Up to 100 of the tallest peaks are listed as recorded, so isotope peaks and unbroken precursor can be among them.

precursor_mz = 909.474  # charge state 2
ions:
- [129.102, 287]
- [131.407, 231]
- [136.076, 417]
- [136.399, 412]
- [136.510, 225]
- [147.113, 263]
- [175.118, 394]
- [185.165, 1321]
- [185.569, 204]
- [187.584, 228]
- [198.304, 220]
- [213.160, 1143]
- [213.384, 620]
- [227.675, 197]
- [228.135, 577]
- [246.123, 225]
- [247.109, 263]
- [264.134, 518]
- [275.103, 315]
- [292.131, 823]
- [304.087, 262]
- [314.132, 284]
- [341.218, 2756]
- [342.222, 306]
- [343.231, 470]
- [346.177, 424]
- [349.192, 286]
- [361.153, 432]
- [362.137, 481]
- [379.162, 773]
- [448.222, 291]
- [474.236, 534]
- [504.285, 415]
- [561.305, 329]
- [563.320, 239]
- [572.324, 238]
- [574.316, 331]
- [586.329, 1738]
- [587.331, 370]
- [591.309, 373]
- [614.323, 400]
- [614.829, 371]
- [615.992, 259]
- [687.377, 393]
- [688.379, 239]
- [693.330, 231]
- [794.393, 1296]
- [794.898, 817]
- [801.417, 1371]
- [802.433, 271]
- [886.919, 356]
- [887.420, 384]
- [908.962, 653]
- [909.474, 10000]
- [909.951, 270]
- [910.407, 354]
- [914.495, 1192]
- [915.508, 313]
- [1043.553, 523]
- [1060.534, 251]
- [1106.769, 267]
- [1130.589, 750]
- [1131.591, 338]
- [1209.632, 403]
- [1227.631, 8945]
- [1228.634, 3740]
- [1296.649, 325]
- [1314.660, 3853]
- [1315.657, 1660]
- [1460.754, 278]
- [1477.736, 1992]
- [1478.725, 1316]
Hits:
1) LVQYSPSEINTPNSLR (confident)
Modifications: none
Molecular formula: C79H128N22O27
Monoisotopic mass: 1816.9319 Da
Bond coverage: 11 of 15
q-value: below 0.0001
Order taken from the database: L1-V2, P12-L15
Matched peaks: Imm-Y = 136.076, y1 = 175.118, a2 = 185.165, b2 = 213.160, int VQ = 228.135, int QY-CO = 264.134, int QY = 292.131, int PSE = 314.132, b3 = 341.218, b3 isotope = 342.222, int QYS-H2O = 361.153, int QYS = 379.162, b4 = 504.285, a5 = 563.320, y5 = 586.329, y5 isotope = 587.331, b5 = 591.309, y11(2+) = 614.323, y11(2+) isotope = 614.829, y6 = 687.377, y6 isotope = 688.379, y14-H2O(2+) = 794.393, y14-H2O(2+) isotope = 794.898, y7 = 801.417, precursor(2+) = 909.474, y8 = 914.495, y9 = 1043.553, y10 = 1130.589, y10 isotope = 1131.591, y11-H2O = 1209.632, y11 = 1227.631, y11 isotope = 1228.634, y12-H2O = 1296.649, y12 = 1314.660, y12 isotope = 1315.657, y13 = 1477.736

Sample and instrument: Organism: Maribacter sp. MAR_2009_72. Sample details: strain: MAR_2009_72 (DSM 29384); material: cells; medium: HaHa_100V with 0.3 g/L casamino acids; treatment: galactose; dose: 2 g/L; time: harvest at OD600 0.25. The proteins had been digested by trypsin. MS/MS on Q Exactive HF, fragmentation by HCD.